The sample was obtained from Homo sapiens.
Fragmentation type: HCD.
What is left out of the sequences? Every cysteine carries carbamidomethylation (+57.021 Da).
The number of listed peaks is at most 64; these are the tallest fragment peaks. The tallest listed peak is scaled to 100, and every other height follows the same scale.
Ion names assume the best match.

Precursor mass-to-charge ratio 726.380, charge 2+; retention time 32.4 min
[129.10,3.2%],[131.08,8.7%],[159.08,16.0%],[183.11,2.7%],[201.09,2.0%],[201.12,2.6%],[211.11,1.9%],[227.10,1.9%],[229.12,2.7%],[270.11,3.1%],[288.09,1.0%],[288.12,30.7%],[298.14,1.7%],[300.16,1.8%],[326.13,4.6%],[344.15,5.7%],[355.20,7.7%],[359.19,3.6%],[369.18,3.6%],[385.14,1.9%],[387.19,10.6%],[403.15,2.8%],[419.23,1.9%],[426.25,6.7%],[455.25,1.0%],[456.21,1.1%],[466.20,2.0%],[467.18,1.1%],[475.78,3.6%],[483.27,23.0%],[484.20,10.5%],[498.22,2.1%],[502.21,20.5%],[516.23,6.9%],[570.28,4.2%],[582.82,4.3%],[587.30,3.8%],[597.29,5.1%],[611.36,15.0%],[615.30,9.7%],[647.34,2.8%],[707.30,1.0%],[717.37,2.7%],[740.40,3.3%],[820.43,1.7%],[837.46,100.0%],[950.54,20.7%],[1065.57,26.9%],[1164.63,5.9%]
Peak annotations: y4 (426.25), y5 +G (483.27), y6 +K (611.36), y7 +E (740.40), y8 +P (837.46), y8^2 (419.23), y9 +L (950.54), y9^2 (475.78), y10 +D (1065.57), y11 +V (1164.63), y11^2 (582.82), y12^2 +E (647.34), b2 +SA (159.08), b3 +E (288.12), b4 +V (387.19), b5 +D (502.21), b6 +L (615.30), y8-NH3 (820.43), b3-H2O (270.11), b4-H2O (369.18), b5-H2O (484.20), b6-H2O (597.29), a2 (131.08), a4 (359.19), a6 (587.30), p-H2O^2 (717.37), internal AE (201.09), internal EV-CO (201.12), internal EV-H2O (211.11), internal PE (227.10), internal EV (229.12), internal AEV (300.16), internal EVD-H2O (326.13), internal EVD (344.15), internal PEK (355.20)
ID: SAEVDLPEKGPGPR (high)
Modifications: none; Theoretical neutral mass: 1450.7416 Da; Source protein: Exostosin-2 (EXT2, Q93063); Location: 237-250; Organism: Homo sapiens